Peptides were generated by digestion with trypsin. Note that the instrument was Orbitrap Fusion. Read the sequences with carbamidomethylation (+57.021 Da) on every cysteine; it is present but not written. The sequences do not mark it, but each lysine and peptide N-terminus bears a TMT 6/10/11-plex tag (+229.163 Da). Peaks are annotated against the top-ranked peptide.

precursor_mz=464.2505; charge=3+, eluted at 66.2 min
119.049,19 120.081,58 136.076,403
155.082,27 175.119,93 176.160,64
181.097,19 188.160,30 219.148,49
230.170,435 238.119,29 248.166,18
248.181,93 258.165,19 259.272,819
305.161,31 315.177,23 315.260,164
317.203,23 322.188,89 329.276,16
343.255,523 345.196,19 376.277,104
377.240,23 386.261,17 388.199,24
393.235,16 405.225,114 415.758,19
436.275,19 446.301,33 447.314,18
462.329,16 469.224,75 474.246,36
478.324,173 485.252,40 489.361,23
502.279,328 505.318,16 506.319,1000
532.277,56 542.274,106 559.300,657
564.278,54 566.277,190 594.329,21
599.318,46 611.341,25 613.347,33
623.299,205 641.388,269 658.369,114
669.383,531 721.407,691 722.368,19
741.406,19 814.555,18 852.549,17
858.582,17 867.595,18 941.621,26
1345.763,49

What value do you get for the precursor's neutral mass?
Neutral mass: 1389.730 Da; formula: (m/z − 1.00728) × 3.

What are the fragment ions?
  175.119 y1
  322.188 y2
  469.224 y3
  566.277 y4
  623.299 y5
  722.368 y6
  343.255 b1
  506.319 b2
  669.383 b3
  305.161 y2-NH3
  405.225 y3-CH4SO
  502.279 y4-CH4SO
  559.300 y5-CH4SO
  658.369 y6-CH4SO
  315.260 a1
  478.324 a2
  641.388 a3
  155.082 internal GP
  120.081 imm. F
  136.076 imm. Y
  230.170 intact tag

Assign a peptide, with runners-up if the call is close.
- LYYVGPM[+15.9949]FR (99%)

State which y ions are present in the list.
y1, y2, y3, y4, y5 and y6.

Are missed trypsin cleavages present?
No missed sites.

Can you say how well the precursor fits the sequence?
Taking 464.2512 as the calculated m/z, the error equals -1.5 ppm.

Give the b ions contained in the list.
b1, b2 and b3.